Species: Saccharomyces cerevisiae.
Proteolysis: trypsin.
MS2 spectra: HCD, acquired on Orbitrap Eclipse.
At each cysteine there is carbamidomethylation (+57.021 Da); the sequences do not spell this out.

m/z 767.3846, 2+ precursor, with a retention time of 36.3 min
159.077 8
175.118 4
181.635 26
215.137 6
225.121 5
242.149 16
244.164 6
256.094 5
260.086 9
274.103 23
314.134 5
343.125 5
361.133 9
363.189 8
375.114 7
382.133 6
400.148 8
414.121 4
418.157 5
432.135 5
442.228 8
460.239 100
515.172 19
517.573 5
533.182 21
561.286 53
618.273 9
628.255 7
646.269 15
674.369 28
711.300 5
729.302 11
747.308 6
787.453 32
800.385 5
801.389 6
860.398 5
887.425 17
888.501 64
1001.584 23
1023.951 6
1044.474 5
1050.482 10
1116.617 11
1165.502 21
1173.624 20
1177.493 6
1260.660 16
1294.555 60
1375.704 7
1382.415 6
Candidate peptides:
* TGDSGDITLLTPSEK - 99%
PTMs: none; Calculated monoisotopic mass: 1532.7570 Da; Precursor error: -1.5 ppm; Share of listed intensity explained: 71%; Bonds covered: 11 of 14; Protein: Protein TBF1 (TBF1, Q02457); Taxon: Saccharomyces cerevisiae; Observed mass: 1532.755 Da; Order taken from the database: T1-G2, S13-K15
Peak labels:
159.077	b2
215.137	internal IT
256.094	b3-H2O
260.086	internal GDS
274.103	b3
314.134	internal PSE
343.125	b4-H2O
361.133	b4
363.189	y3
375.114	internal DSGD
400.148	b5-H2O
418.157	b5
442.228	y4-H2O
460.239	y4
515.172	b6-H2O
533.182	b6
561.286	y5
618.273	a7
628.255	b7-H2O
646.269	b7
674.369	y6
729.302	b8-H2O
747.308	b8
787.453	y7
860.398	b9
888.501	y8
1001.584	y9
1116.617	y10
1173.624	y11
1260.660	y12
1375.704	y13